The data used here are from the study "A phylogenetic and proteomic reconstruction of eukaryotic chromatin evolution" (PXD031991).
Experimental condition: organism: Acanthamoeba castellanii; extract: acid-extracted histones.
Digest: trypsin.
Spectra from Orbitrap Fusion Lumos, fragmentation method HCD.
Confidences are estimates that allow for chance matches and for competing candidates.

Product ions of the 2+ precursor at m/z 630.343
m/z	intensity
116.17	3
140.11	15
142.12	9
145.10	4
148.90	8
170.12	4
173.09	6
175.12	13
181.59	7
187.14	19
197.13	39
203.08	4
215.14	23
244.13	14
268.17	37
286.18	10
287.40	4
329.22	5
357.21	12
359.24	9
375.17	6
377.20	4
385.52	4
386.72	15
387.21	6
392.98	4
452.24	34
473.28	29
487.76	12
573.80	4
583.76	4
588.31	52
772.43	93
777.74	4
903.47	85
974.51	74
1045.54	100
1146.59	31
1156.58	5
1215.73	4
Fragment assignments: {"y1": 175.12, "y2": 359.24, "y3": 473.28, "y4": 588.31, "y5": 772.43, "y5(2+)": 386.72, "y6": 903.47, "y6(2+)": 452.24, "y7": 974.51, "y7(2+)": 487.76, "y8": 1045.54, "y9": 1146.59, "y9(2+)": 573.80, "b2": 215.14, "b3": 286.18, "b4": 357.21, "b2-H2O": 197.13, "b3-H2O": 268.17, "a2": 187.14, "a4": 329.22, "internal-TA-CO": 145.10, "internal-TA": 173.09, "internal-AM": 203.08, "internal-TAA": 244.13, "internal-TAAM": 375.17, "internal-AMK[+56.0262]": 387.21}
Putative peptide: ITAAMK[+56.0262]DNK[+56.0262]R
Confidence: 0.90
Lower-ranked matches: none in contention
Chemical formula: C53H94N16O17S; Theoretical neutral mass: 1258.6704 Da; Intensity explained: 90%; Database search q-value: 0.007